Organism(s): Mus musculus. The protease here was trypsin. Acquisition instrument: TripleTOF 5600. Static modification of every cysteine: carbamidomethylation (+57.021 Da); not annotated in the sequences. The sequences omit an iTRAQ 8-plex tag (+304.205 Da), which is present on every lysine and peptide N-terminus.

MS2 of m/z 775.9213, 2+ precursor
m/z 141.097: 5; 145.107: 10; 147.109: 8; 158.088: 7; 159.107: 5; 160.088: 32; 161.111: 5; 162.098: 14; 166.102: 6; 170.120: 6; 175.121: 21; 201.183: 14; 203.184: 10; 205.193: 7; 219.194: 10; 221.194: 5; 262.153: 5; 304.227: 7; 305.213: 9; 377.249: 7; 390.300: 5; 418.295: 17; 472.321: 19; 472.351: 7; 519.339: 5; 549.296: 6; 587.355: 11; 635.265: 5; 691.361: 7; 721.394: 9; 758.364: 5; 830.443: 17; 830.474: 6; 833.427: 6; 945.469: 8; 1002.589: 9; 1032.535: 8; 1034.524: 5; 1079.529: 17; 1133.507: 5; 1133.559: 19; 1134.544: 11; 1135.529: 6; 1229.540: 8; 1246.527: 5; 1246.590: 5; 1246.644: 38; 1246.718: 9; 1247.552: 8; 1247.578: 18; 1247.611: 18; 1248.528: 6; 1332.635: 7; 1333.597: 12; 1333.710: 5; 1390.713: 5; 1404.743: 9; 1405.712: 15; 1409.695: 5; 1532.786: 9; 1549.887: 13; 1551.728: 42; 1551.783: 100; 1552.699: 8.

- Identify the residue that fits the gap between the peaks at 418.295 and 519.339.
  The interval measures 101.044 and matches threonine (T), residue mass 101.048.

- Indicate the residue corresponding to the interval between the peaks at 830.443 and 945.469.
  The observed gap, 115.026, agrees with the residue mass of aspartate (D), 115.027.

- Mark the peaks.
  175.121 [y1 +R] | 472.321 [y4 +LLA] | 587.355 [y5 +D] | 830.443 [y7 +NE] | 945.469 [y8 +D] | 1133.559 [y10 +TS] | 418.295 [b1 +L] | 519.339 [b2 +T] | 721.394 [b4 +SD] | 1079.529 [b7 +NED] | 390.300 [a1] | 305.213 [cleaved tag]

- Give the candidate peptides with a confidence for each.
  LTSDNEDLLAR [99%]

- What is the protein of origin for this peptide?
  GRIP and coiled-coil domain-containing protein 2 (Gcc2, Q8CHG3), residues 1056 to 1066.

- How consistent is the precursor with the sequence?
  Calculated m/z 775.9200 implies an error of +1.7 ppm.

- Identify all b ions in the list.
  b1, b2, b4 and b7.

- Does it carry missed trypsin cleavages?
  No missed sites.